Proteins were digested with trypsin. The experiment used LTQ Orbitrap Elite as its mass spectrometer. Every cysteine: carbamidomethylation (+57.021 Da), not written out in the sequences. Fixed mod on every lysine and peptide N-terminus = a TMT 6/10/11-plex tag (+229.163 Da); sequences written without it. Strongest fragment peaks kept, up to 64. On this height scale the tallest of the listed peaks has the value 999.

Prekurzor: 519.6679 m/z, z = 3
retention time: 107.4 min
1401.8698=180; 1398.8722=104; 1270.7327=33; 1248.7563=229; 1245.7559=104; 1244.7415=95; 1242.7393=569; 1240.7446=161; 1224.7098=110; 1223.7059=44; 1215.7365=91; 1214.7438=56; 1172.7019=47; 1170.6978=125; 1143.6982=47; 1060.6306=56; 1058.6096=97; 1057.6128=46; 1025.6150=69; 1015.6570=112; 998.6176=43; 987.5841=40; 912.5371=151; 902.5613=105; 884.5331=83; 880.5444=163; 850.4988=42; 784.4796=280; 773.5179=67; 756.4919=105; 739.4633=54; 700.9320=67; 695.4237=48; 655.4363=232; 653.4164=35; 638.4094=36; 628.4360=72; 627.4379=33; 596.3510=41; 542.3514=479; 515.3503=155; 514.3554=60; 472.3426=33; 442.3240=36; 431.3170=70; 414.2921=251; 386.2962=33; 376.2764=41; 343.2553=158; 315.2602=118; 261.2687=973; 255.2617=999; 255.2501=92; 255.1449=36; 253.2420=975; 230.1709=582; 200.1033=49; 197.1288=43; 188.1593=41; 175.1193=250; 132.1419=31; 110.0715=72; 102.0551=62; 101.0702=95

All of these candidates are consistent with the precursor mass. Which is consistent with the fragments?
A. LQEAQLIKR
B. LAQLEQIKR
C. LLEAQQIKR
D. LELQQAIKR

Option B. b and y ions matched to peaks: 5 for A, 13 for B, 7 for C and 5 for D.

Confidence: high, 99%
Interpreted peaks:
101.07	imm. Q
102.06	imm. E
175.12	y1
230.17	intact tag
315.26	a1
343.26	b1
386.30	a2
414.29	b2
514.36	a3
515.35	y2-NH3
542.35	b3
627.44	a4
628.44	y3-NH3
638.41	b4-NH3
655.44	b4
756.49	y4-NH3
773.52	y4
784.48	b5
902.56	y5
912.54	b6
998.62	y6-NH3
1015.66	y6
1025.62	b7
1143.70	y7
1214.74	y8